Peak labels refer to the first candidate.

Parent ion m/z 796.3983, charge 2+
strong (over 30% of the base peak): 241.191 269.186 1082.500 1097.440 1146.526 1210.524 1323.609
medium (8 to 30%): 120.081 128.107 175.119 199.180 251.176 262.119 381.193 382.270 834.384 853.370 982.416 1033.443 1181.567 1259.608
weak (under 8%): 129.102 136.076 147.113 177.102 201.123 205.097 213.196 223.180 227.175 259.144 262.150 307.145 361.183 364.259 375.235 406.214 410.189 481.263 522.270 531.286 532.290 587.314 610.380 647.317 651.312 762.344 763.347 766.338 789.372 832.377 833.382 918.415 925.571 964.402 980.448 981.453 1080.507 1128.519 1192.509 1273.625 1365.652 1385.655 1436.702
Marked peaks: 128.107 (a1), 175.119 (y1), 199.180 (internal LI-CO), 201.123 (internal LS), 227.175 (internal LI), 241.191 (a2), 251.176 (b2-H2O), 262.150 (y2), 269.186 (b2), 364.259 (b3-H2O), 375.235 (y3), 382.270 (b3), 522.270 (y4), 587.314 (y5-CH4SO), 610.380 (b5), 651.312 (y5), 766.338 (y6), 789.372 (y7-CH4SO), 853.370 (y7), 918.415 (y8-CH4SO), 964.402 (y8-H2O), 982.416 (y8), 1033.443 (y9-CH4SO), 1097.440 (y9), 1146.526 (y10-CH4SO), 1192.509 (y10-H2O), 1210.524 (y10), 1259.608 (y11-CH4SO), 1323.609 (y11), 1436.702 (y12)
Top hit: (+42.01)-LLILDESDEM(+15.99)LSR
Certainty: 0.70
Other contenders: something else (0.30)
Precursor neutral mass: 1590.782 Da

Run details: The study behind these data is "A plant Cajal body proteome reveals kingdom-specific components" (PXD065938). Sample species: Nicotiana benthamiana. Experimental condition: material: leaf nuclear fractions and isolated Cajal bodies; extract: fluorescence-activated sorted nuclei and particles, crosslink reversed; method: label-free, Orbitrap Exploris 480, top20 HCD; pooled peak list. Proteolysis: trypsin. Multiply charged fragments may be listed at their singly charged m/z, since the data were charge-deconvoluted.